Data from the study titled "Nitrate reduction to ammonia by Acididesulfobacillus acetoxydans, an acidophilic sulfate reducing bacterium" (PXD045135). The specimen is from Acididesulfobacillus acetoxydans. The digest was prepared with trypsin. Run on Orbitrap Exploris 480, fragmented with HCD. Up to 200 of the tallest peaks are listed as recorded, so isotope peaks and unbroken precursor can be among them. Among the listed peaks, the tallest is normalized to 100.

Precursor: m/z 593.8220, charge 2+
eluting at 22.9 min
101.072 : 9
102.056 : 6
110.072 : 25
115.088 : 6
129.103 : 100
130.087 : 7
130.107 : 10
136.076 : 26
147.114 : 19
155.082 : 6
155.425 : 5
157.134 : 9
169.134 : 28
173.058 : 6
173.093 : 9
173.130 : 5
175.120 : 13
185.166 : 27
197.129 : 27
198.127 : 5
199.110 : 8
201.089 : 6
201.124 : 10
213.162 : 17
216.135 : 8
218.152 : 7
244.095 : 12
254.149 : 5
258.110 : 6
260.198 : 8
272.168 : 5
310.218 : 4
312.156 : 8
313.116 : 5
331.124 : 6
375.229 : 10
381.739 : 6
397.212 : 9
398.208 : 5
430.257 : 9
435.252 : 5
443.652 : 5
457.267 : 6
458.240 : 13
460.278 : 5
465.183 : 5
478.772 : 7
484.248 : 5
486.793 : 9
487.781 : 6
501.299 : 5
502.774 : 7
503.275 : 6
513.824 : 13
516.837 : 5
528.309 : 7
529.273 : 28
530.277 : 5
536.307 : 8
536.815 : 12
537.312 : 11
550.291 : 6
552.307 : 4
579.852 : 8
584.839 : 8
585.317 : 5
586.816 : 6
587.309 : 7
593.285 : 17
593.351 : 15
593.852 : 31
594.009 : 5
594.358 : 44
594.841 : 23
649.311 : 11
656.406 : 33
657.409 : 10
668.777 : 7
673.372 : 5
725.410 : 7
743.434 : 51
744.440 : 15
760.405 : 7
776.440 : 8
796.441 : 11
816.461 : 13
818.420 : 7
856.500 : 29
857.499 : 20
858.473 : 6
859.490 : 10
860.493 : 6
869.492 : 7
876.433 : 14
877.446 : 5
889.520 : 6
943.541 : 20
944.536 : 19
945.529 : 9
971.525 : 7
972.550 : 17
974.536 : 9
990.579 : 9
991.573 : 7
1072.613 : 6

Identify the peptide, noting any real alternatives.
{"GDASLSPAIDLK": 0.99}

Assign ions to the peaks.
129.10 (y(1)-H2O), 130.09 (y(1)-NH3), 130.11 (y(1)-H2O+i), 147.11 (y(1)), 173.06 (b(2)), 244.10 (b(3)), 260.20 (y(2)), 313.12 (b(4)-H2O), 331.12 (b(4)), 375.23 (y(3)), 397.21 (internal PAID), 585.32 (precursor-NH3(2+)), 656.41 (y(6)), 657.41 (y(6)+i), 725.41 (y(7)-H2O), 743.43 (y(7)), 744.44 (y(7)+i), 856.50 (y(8)), 857.50 (y(8)+i), 943.54 (y(9)), 944.54 (y(9)+i)

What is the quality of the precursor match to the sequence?
Using the theoretical m/z of 593.8193, one obtains an error of +4.5 ppm.

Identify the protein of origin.
L-erythro-3,5-diaminohexanoate dehydrogenase (DEACI_2072, A0A8S0XBM3), residues 104 to 115.

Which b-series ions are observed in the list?
b2, b3 and b4.